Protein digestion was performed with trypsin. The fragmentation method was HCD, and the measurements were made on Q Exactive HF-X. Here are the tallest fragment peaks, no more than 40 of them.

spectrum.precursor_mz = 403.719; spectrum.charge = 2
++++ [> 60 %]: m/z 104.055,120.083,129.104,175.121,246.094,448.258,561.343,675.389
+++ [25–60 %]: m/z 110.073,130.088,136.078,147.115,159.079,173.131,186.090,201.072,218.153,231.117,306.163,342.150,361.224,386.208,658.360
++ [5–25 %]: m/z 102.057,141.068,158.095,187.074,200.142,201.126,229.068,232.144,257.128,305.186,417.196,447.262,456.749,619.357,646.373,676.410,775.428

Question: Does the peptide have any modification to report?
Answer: None to report.

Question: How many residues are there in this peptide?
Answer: 7 amino acid residues.

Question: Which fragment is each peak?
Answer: [(175.121, "y_1+ +R"), (361.224, "y_3+ +SV"), (448.258, "y_4+ +S"), (561.343, "y_5+ +I"), (675.389, "y_6+ +N"), (246.094, "b_2+ +MN"), (158.095, "y_1-NH3+"), (658.360, "y_6-NH3+"), (229.068, "b_2-NH3+"), (342.150, "b_3-NH3+"), (173.131, "internal-IS-CO"), (201.126, "internal-IS"), (104.055, "M immonium")]

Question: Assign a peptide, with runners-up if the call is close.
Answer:
* MNISSVR, 99%

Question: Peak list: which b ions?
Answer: b2.